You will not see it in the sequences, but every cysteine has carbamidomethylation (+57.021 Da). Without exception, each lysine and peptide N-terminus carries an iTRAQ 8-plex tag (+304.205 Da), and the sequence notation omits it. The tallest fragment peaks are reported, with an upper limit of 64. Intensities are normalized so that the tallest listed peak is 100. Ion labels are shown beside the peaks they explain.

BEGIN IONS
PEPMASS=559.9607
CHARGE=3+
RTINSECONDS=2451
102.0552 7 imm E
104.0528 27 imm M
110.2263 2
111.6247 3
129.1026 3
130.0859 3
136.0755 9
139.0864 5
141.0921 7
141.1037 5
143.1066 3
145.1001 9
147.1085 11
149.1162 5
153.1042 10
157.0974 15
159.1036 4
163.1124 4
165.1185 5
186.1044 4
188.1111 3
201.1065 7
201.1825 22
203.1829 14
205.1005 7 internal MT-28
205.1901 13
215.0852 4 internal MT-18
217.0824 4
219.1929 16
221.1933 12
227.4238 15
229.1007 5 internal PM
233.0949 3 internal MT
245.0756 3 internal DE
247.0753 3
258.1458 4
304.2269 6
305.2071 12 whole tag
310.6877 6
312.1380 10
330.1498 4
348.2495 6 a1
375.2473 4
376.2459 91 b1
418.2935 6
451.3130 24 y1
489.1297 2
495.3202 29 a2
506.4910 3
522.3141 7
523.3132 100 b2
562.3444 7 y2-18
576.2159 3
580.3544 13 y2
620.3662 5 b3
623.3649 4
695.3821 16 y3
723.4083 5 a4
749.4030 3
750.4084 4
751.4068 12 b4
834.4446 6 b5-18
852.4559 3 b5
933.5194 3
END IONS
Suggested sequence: AFPMTMDEK, 99%
Modifications: only the fixed ones
Elemental formula: C60[13C]14H120N16[15N]2O21S2
Calculated mass: 1676.8727 Da
Share of listed intensity explained: 58%
Bonds covered: 8 of 8
From protein: Cullin-3 (CUL3, A0A452DVZ8)
Organism: Capra hircus
Residues the ladder does not order: none

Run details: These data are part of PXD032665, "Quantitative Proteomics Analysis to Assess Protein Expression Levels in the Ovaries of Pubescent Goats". Origin (species): Capra hircus. Sample conditions: strain: Anhui white goat; material: ovary; itraq mix: prepubertal and pubertal ovaries. The protease here was trypsin. Measured on Q Exactive HF.